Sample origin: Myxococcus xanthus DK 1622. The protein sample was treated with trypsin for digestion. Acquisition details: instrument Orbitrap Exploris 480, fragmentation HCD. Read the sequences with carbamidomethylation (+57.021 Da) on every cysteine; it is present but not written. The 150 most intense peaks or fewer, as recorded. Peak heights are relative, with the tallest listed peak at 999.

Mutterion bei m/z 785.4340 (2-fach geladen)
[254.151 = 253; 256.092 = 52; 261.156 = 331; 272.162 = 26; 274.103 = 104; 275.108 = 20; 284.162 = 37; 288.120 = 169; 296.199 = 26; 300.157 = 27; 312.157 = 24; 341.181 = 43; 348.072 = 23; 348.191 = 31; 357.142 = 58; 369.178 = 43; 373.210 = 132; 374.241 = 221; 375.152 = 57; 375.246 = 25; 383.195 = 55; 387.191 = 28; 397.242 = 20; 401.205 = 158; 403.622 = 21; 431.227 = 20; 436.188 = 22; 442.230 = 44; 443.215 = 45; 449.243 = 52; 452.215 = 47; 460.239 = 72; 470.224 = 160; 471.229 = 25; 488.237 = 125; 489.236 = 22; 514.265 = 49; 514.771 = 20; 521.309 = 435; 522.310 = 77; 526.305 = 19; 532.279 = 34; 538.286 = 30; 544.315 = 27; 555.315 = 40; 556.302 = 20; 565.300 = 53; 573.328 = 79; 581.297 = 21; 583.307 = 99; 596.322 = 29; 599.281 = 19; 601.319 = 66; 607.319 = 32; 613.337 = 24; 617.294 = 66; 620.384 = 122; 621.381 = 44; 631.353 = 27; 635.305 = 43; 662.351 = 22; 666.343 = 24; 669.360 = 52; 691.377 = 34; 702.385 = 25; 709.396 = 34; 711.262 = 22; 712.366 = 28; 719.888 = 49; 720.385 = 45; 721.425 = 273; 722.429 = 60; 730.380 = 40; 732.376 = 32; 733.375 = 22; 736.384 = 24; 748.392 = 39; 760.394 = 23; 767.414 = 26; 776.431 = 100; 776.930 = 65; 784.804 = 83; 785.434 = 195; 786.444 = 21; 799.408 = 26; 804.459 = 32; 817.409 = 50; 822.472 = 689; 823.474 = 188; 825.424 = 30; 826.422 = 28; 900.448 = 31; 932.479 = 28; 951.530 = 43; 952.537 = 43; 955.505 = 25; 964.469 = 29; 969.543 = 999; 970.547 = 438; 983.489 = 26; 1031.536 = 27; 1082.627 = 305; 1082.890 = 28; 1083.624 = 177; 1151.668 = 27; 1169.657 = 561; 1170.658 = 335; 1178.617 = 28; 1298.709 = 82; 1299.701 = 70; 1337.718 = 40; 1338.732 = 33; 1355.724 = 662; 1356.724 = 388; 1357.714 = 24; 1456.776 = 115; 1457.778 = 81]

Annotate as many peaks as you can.
y2 +NK	261.156
y3 +L	374.241
y4 +F	521.309
y5 +V	620.384
y6 +T	721.425
y7 +T	822.472
y8 +F	969.543
y9 +L	1082.627
y10 +S	1169.657
y11 +E	1298.709
y12 +G	1355.724
y13 +T	1456.776
b3 +LTG	272.162
b4 +E	401.205
b5 +S	488.237
b6 +L	601.319
b7 +F	748.392
y7-H2O	804.459
y8-H2O	951.530
y12-H2O	1337.718
y12-H2O^2	669.360
y13-H2O^2	719.888
b3-H2O	254.151
b4-H2O	383.195
b5-H2O	470.224
b6-H2O	583.307
b7-H2O	730.380
b9-H2O	932.479
b10-H2O	1031.536
b11-H2O	1178.617
a4	373.210
a5	460.239
a6	573.328
parent-H2O^2	776.431
parent^2	785.434
GES-H2O internal	256.092
GES internal	274.103
TGE internal	288.120
SLF internal	348.191
TGES internal	375.152
GESL internal	387.191
SLFT internal	449.243
GES internal 13C	275.108
y3 13C	375.246
b5-H2O 13C	471.229
b5 13C	489.236
y4 13C	522.310
y13-H2O^2 13C	720.385
y6 13C	722.429
parent-H2O^2 13C	776.930
y7 13C	823.474
y8-H2O 13C	952.537
y8 13C	970.547
y9 13C	1083.624
y10 13C	1170.658
y12-H2O 13C	1338.732
y12 13C	1356.724
y13 13C	1457.778

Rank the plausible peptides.
1. LTGESLFTTVFLNK (very likely)

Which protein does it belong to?
TIGR00266 family protein (MXAN_0412, Q1DF90), residues 71 to 84.

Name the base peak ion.
Identity of m/z 969.543: y8 - the last 8 residues (FTTVFLNK), charge 1+.